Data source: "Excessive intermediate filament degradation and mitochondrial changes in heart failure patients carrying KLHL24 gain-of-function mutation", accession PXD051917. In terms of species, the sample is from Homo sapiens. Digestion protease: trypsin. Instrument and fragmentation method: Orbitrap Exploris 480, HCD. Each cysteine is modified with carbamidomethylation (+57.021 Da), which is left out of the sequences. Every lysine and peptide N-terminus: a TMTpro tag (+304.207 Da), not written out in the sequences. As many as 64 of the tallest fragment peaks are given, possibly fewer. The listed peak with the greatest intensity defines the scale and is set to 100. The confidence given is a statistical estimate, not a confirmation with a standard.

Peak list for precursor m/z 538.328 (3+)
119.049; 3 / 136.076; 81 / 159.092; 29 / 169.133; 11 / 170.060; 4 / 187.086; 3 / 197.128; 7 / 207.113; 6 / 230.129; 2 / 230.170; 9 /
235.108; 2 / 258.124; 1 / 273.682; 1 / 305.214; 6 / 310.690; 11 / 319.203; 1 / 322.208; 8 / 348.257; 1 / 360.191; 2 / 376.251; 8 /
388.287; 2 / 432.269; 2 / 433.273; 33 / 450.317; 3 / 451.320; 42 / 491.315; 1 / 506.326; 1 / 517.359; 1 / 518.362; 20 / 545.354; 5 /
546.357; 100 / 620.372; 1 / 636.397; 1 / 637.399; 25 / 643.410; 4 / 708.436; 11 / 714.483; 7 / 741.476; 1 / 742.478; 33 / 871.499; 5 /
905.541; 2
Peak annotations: 451.320 (y1 +K), 637.399 (y2 +W), 319.203 (y2 2+), 708.436 (y3 +A), 871.499 (y4 +Y), 376.251 (b1 +A), 433.273 (b2 +G), 546.357 (b3 +I), 643.410 (b4 +P), 742.478 (b5 +V), 905.541 (b6 +Y), 620.372 (y2-NH3), 310.690 (y2-NH3 2+), 348.257 (a1), 518.362 (a3), 714.483 (a5), 169.133 (PV-CO internal), 197.128 (PV internal), 207.113 (YA-CO internal), 230.129 (AW-CO internal), 235.108 (YA internal), 258.124 (AW internal), 360.191 (PVY internal), 136.076 (Y immonium), 159.092 (W immonium), 305.214 (tag ion)
Putative peptide: AGIPVYAWK - 0.99
Modified residues: only the fixed ones; Elemental formula: C66[13C]14H123N13[15N]4O17; Explained intensity: 91%; Backbone bonds with an ion: 8 of 8; Residues the ladder does not order: none